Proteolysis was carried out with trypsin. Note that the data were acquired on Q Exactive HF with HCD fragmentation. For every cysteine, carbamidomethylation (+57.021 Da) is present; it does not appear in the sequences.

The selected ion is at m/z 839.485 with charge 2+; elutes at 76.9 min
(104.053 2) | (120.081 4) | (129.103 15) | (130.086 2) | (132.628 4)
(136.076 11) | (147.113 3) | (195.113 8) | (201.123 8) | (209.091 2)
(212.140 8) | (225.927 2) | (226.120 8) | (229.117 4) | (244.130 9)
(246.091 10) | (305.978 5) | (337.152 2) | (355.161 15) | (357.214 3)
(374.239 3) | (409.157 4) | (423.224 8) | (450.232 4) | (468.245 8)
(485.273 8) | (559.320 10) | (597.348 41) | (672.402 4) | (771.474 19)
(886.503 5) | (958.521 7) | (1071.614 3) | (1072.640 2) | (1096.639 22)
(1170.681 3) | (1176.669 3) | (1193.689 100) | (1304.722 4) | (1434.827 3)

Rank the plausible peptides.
{"KDIQPPIDVLPSLSR": 0.90}

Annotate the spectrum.
1193.689  y11
597.348  y11++
1096.639  y10
771.474  y7
559.320  y5
244.130  b2
201.123  SL internal
226.120  b2-H2O
423.224  PPID internal
468.245  b4-NH3
485.273  b4
195.113  PP internal
886.503  y8
1304.722  y12-NH3
229.117  DI internal
672.402  y6
357.214  b3
1176.669  y11-NH3
1434.827  y13

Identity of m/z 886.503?
m/z 886.503 = y8; the last 8 residues (DVLPSLSR), charge 1+.

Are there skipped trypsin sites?
After K1; 1 in total.

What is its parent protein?
V-type ATP synthase beta chain (atpB, Q184E3), residues 336 to 350.

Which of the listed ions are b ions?
b2, b3 and b4.